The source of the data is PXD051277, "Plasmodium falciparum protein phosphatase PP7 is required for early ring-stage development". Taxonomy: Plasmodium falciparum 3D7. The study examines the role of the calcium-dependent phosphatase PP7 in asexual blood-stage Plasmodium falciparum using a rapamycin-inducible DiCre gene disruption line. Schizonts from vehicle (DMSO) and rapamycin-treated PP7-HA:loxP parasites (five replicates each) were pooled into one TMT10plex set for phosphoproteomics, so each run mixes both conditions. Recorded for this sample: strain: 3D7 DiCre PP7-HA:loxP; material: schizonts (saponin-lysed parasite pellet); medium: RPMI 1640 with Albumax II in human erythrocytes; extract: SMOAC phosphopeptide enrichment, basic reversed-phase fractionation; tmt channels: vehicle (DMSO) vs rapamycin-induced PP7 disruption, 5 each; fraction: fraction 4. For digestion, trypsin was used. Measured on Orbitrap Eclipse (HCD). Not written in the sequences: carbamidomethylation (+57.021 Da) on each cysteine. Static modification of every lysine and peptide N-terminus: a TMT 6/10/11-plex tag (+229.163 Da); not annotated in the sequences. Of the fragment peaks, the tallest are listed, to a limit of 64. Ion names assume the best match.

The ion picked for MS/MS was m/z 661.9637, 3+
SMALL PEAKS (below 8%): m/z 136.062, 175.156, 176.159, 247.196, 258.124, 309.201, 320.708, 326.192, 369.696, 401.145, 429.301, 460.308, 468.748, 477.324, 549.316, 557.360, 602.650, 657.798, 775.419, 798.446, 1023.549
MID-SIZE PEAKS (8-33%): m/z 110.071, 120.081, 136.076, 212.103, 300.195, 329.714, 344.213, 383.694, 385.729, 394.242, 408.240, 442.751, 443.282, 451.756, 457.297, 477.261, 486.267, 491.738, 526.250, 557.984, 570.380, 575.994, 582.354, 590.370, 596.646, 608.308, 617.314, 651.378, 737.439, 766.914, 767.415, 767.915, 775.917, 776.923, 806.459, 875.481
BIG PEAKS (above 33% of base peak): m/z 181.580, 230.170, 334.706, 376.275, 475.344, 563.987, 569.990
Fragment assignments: 120.081 -> immonium F; 230.170 -> cleaved tag; 300.195 -> b3^2; 334.706 -> b4-H3PO4^2; 344.213 -> b1; 376.275 -> y1; 383.694 -> b4^2; 408.240 -> b5-H3PO4^2; 443.282 -> b2; 475.344 -> y2; 491.738 -> b6-H3PO4^2; 582.354 -> b3-NH3; 590.370 -> y3; 737.439 -> y4; 806.459 -> y5-H3PO4
Candidate: NVRS[+79.9663]FS[+79.9663]S[+79.9663]FDVK - very high, 99%
Chemical formula: C73[13C]8H131N18[15N]2O31P3
Calculated monoisotopic mass: 1982.8711 Da
Error: -0.9 ppm
Matched intensity: 38%
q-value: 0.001
Source protein: Metacaspase-2 (MCA2, Q8IL84)
Residues: 554-564
Protein's organism: Plasmodium falciparum
Neutral mass: 1982.869 Da
Residues the ladder does not order: F5-S7